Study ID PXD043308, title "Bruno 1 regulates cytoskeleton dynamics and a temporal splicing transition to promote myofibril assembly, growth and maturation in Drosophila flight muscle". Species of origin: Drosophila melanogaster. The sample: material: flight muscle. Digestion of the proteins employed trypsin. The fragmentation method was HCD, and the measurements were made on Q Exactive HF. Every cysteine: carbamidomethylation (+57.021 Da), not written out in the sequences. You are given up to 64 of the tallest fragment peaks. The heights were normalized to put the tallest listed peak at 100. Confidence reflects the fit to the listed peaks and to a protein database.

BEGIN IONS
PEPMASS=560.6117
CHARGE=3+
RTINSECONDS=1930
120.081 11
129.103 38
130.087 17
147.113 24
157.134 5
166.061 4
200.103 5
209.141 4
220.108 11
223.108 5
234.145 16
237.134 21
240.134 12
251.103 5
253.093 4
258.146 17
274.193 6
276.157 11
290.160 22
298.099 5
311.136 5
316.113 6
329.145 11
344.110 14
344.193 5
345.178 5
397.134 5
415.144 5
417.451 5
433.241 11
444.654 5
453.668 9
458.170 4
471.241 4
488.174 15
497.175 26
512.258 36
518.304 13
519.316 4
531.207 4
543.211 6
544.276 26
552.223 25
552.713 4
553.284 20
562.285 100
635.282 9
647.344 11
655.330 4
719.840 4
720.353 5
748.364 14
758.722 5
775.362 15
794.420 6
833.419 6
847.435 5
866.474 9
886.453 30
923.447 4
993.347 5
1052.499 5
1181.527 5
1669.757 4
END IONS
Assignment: IQEKEEEFENTRK - very strong
PTMs: none | Precursor mass error: -1.8 ppm | Explained intensity: 20% | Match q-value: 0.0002 | Precursor neutral mass: 1678.813 Da | Residues whose order the peaks leave open: I1-Q2, N10-R12
Ion assignments:
120.081,immonium F
129.103,y1-H2O+
130.087,y1-NH3+
147.113,y1+
518.304,y4+
647.344,y5+
655.330,y10++
719.840,y11++
775.362,y12-NH3++
794.420,y6+
923.447,y7+
1052.499,y8+
1181.527,y9+